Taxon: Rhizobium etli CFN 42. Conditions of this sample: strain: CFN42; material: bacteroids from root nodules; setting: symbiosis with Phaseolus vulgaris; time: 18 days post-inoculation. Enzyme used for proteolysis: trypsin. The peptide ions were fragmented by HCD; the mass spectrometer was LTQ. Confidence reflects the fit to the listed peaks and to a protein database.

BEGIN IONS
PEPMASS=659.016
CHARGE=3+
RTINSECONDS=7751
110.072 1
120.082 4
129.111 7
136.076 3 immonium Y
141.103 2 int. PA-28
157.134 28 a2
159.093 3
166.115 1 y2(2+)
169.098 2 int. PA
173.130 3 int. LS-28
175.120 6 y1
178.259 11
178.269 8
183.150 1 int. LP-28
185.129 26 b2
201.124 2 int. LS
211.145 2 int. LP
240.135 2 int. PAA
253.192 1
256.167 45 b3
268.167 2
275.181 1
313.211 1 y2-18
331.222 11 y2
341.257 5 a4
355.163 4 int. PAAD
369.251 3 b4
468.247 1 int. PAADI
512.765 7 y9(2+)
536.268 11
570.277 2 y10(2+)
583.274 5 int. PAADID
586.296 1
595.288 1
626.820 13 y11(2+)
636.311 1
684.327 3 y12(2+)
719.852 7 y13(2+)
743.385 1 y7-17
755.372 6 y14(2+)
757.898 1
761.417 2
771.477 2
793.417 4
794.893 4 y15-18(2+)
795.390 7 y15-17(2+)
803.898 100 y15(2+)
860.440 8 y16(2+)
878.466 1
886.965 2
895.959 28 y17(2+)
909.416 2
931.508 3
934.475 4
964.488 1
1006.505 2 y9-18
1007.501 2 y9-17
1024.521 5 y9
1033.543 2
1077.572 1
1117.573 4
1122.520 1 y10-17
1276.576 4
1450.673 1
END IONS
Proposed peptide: AIALPAADIDTYGLSGDRR
How sure: 99%
Also possible: n/a
PTMs: none
Share of listed intensity explained: 80%
Bond coverage: 11 of 18
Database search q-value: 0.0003
Organism: Rhizobium etli
Precursor neutral mass: 1974.026 Da
Order not shown by the fragments: A1-I2, T11-D17